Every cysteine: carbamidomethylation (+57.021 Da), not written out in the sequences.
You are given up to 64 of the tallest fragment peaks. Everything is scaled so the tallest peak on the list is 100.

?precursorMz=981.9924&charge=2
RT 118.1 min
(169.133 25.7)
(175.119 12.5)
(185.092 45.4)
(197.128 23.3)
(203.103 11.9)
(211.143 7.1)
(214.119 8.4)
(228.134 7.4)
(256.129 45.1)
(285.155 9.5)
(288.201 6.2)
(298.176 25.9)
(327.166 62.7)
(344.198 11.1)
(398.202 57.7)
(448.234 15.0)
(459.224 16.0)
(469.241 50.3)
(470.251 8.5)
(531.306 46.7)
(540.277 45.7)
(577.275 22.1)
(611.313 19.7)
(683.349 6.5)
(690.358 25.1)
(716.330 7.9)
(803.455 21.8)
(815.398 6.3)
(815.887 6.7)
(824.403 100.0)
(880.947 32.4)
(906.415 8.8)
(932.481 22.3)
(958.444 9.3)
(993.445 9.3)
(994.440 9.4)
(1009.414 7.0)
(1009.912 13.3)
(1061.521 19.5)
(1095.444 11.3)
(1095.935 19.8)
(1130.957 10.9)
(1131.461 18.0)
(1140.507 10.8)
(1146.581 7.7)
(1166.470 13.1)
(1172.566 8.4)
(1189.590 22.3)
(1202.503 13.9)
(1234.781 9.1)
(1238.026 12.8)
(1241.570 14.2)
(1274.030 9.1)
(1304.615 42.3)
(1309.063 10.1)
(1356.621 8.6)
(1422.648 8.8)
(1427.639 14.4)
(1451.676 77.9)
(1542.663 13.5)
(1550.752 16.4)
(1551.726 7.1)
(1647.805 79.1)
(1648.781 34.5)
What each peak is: 169.133 -> PV-CO internal | 175.119 -> y1 | 185.092 -> b2-H2O | 197.128 -> PV internal | 203.103 -> b2 | 211.143 -> LP internal | 288.201 -> y2 | 298.176 -> b3-H2O | 344.198 -> PVF internal | 448.234 -> y3 | 459.224 -> PVFD internal | 577.275 -> y4 | 690.358 -> y5 | 716.330 -> PVFDQE internal | 815.398 -> y13-H2O^2 | 815.887 -> y13-NH3^2 | 824.403 -> y13^2 | 880.947 -> y14^2 | 932.481 -> y7 | 1061.521 -> y8 | 1172.566 -> y9-NH3 | 1189.590 -> y9 | 1304.615 -> y10 | 1451.676 -> y11 | 1550.752 -> y12 | 1647.805 -> y13
ID: TTLPVFDQEELLECIR [0.99]
PTMs: only the fixed ones
Elemental formula: C86H139N21O29S
Mass error: -3.4 ppm
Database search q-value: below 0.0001
Taxon: Cricetulus griseus
Residues whose order the peaks leave open: E10-L11

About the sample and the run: Sample from Cricetulus griseus. Experimental condition: strain: CHO-K1 (monoclonal antibody producing); material: cells; medium: SFM-II; treatment: 37 °C (no shift). The enzyme used for digestion was trypsin. How were the spectra acquired? On Orbitrap Eclipse, using HCD.